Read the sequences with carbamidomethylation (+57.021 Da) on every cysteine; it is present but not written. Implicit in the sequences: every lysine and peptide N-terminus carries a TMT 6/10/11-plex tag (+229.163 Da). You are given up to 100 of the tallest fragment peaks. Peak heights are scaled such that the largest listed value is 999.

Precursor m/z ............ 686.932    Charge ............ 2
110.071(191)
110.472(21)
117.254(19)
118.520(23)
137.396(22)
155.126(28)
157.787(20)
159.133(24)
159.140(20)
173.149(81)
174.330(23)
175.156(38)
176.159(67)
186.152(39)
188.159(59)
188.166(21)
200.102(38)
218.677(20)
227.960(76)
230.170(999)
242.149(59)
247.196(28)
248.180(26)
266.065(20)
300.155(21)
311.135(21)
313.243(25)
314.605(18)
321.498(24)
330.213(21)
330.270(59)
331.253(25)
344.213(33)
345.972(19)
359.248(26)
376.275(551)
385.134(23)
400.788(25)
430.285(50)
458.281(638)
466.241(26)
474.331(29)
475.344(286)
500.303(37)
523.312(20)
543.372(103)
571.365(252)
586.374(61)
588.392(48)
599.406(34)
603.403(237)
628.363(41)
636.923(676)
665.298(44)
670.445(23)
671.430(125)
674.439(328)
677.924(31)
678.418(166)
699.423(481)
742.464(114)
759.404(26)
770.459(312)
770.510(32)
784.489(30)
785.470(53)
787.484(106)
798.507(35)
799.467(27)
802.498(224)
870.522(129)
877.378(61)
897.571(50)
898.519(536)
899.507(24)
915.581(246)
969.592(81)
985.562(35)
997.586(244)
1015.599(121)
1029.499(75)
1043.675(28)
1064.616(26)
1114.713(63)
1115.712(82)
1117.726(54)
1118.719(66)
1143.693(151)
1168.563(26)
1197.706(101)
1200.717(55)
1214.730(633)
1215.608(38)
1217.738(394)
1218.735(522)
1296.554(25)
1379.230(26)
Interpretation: DLLNVNVK 0.95
Mods: only the fixed ones; Explained intensity: 42%; Bond coverage: 4 of 7; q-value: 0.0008; Source protein: Alkaline phosphatase 4 (Alp4, Q24238); Location: 310-317; Precursor neutral mass: 1371.849 Da; Residues the ladder does not order: D1-L2, N4-N6
Fragment annotation:
- whole tag, 230.170
- y1-NH3+, 359.248
- y1+, 376.275
- a2+, 430.285
- b2+, 458.281
- y2+, 475.344
- a3+, 543.372
- b3+, 571.365
- y4-H2O+, 670.445
- y4-NH3+, 671.430
- p-H2O++, 677.924
- p-NH3++, 678.418
- y5-NH3+, 785.470
- y5+, 802.498
- a6+, 870.522
- b6+, 898.519
- y6+, 915.581
- a7+, 969.592
- b7+, 997.586

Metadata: Sample source (organism): Drosophila melanogaster. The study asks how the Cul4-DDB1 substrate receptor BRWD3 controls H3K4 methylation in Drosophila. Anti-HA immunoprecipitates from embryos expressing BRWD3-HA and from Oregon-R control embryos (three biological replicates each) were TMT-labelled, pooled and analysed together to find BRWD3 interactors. The sample: material: embryos; time: 18-24 h after egg laying; extract: anti-HA immunoprecipitation; mixed conditions: BRWD3-HA IP and Oregon-R control IP, 3 replicates each. Peptides were produced with trypsin as the protease. The mass spectrometer used was Orbitrap Fusion, with HCD as the fragmentation method.